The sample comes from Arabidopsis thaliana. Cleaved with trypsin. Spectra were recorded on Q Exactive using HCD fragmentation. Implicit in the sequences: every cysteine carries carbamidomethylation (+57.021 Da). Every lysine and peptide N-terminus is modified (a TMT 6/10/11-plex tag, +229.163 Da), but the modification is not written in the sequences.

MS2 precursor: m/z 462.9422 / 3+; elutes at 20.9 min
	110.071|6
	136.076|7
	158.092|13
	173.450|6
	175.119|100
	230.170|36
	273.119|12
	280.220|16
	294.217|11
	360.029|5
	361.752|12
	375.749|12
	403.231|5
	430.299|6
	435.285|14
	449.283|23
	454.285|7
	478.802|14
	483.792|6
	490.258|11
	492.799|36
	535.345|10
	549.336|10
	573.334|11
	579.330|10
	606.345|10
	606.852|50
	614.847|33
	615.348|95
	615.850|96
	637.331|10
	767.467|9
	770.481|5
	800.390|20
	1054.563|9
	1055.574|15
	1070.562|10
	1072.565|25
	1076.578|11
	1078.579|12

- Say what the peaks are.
  175.119: y1 +R
403.231: y3 +ID
490.258: y4 +S
637.331: y5 +F
800.390: y6 +Y
294.217: b1 2+ +K
375.749: b2 2+ +Y
449.283: b3 2+ +F
492.799: b4 2+ +S
549.336: b5 2+ +I
606.852: b6 2+ +D
158.092: y1-NH3
273.119: y2-NH3
483.792: b4-H2O 2+
136.076: Y immonium
230.170: whole tag

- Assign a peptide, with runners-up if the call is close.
    KYFSIDR, 0.99

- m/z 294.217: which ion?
  The ion at m/z 294.217 is b1 2+, corresponding to the first residue (K), charge 2+.